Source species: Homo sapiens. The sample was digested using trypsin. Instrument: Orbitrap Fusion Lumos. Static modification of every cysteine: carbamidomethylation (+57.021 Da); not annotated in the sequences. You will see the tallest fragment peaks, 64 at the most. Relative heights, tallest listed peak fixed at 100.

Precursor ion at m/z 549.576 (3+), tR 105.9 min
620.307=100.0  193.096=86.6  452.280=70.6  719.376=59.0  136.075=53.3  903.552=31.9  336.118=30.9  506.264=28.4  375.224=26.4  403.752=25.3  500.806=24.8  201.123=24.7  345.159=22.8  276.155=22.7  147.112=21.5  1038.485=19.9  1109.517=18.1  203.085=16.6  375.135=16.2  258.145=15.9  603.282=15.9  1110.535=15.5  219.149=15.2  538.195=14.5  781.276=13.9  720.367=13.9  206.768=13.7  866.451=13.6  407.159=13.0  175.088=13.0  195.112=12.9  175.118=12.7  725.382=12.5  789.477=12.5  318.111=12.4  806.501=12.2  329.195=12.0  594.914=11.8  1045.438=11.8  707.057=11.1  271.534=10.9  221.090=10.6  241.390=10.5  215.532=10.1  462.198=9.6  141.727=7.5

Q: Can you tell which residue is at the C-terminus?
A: The residue is lysine (K).

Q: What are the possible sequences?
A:
1. GYDAMAGDFVNMVEK | near certain, 99%

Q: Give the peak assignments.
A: 147.112 is y1, 276.155 is y2, 375.224 is y3, 506.264 is y4, 620.307 is y5, 719.376 is y6, 866.451 is y7, 1038.485 is y9, 1109.517 is y10, 221.090 is b2, 336.118 is b3, 407.159 is b4, 538.195 is b5, 781.276 is b8, 258.145 is y2-H2O, 603.282 is y5-NH3, 203.085 is b2-H2O, 318.111 is b3-H2O, 193.096 is a2, 345.159 is internal VNM, 375.135 is internal MAGD, 136.075 is immonium Y

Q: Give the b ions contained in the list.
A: b2, b3, b4, b5 and b8.

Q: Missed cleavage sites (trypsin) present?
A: The peptide contains none.

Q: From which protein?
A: 60 kDa heat shock protein, mitochondrial (HSPD1, P10809), residues 502 to 516.